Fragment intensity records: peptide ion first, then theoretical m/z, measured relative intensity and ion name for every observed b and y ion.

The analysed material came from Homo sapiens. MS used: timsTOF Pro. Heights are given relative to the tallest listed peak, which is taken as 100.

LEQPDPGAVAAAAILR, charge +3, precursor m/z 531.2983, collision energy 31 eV
243.134	27	b2
371.193	54	b3
401.287	36	y3
472.324	71	y4
505.311	61	y11^2
543.361	30	y5
583.272	20	b5
614.398	49	y6
680.325	22	b6
685.436	100	y7
737.346	34	b7
784.504	32	y8
808.384	29	b8
907.452	29	b9
912.562	38	y10
1009.615	11	y11

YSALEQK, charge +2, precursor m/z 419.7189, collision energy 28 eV
275.171	39	y2
404.214	60	y3
517.298	73	y4
588.335	100	y5
675.367	90	y6

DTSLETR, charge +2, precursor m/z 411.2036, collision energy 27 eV
276.167	38	y2
405.209	50	y3
518.293	48	y4
605.325	100	y5
706.373	28	y6

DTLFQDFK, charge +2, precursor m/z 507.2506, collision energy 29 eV
294.181	51	y2
330.166	60	b3
409.208	43	y3
537.267	100	y4
605.293	26	b5
684.335	87	y5
797.419	6	y6

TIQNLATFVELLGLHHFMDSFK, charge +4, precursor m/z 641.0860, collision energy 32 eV
381.213	68	y3
609.790	79	y10^2
627.281	75	y5
666.332	60	y11^2
722.874	59	y12^2
836.929	100	y14^2
996.506	58	y17^2
1218.572	40	y10

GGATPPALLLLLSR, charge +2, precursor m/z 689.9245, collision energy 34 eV
287.135	57	b4
384.188	75	b5
601.403	100	y5
714.487	71	y6
898.608	64	y8
995.661	94	y9
1092.714	66	y10

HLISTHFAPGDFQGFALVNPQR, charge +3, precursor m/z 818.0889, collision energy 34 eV
400.230	63	y3
454.243	48	b8^2
502.769	41	b9^2
514.273	83	y4
613.342	23	y5
662.328	39	b12^2
689.373	27	b6
726.357	54	b13^2
726.426	55	y6
754.868	100	b14^2
773.394	39	y14^2
797.463	28	y7
836.441	25	b7
863.920	46	b16^2
907.478	76	b8
920.462	33	b17^2
944.531	44	y8
1001.553	28	y9
1045.016	27	y19^2
1129.611	37	y10
1158.100	30	y21^2
1276.680	19	y11
1323.648	32	b12
1391.707	68	y12

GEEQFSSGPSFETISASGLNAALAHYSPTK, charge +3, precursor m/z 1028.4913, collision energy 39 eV
432.245	43	y4
444.173	44	b4
586.807	68	y11^2
591.241	76	b5
595.309	58	y5
643.349	92	y12^2
678.273	63	b6
732.367	22	y6
765.305	54	b7
794.410	79	y16^2
803.405	38	y7
822.326	80	b8
901.476	57	y18^2
916.489	15	y8
965.997	65	y19^2
987.526	7	y9
1058.563	40	y10
1083.047	86	y21^2
1131.574	43	y22^2
1160.084	84	y23^2
1172.606	54	y11
1203.600	38	y24^2
1247.116	100	y25^2
1285.690	44	y12
1320.651	41	y26^2
1449.201	41	y28^2

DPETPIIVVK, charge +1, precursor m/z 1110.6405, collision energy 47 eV
443.177	75	b4
458.334	92	y4
653.314	66	b6
865.467	100	b8
995.614	24	y9

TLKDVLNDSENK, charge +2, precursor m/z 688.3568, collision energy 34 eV
343.234	74	b3
458.261	7	b4
557.329	100	b5
592.257	42	y5
706.300	26	y6
819.384	54	y7
899.483	22	b8
918.453	16	y8
1033.480	49	y9
1115.558	39	b10
1161.575	15	y10
1229.601	20	b11

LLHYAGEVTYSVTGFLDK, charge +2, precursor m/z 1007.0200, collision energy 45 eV
364.234	25	b3
375.224	48	y3
522.292	34	y4
527.298	19	b4
579.314	23	y5
598.335	37	b5
655.356	36	b6
680.361	100	y6
779.430	45	y7
784.399	29	b7
883.467	22	b8
1029.525	29	y9
1147.578	49	b10
1234.610	25	b11
1415.705	12	y13
1486.742	32	y14

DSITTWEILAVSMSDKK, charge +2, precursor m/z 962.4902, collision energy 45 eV
390.235	90	y3
417.198	52	b4
477.267	100	y4
608.307	65	y5
695.339	56	y6
794.408	60	y7
833.368	88	b7
865.445	87	y8
946.452	72	b8
978.529	44	y9
1059.536	17	b9
1091.613	45	y10
1220.656	44	y11
1229.641	39	b11
1406.735	17	y12
1608.830	66	y14

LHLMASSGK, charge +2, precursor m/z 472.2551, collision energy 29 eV
251.150	66	b2
291.166	77	y3
364.234	75	b3
378.198	94	y4
449.235	66	y5
580.276	66	y6
693.360	100	y7
830.419	53	y8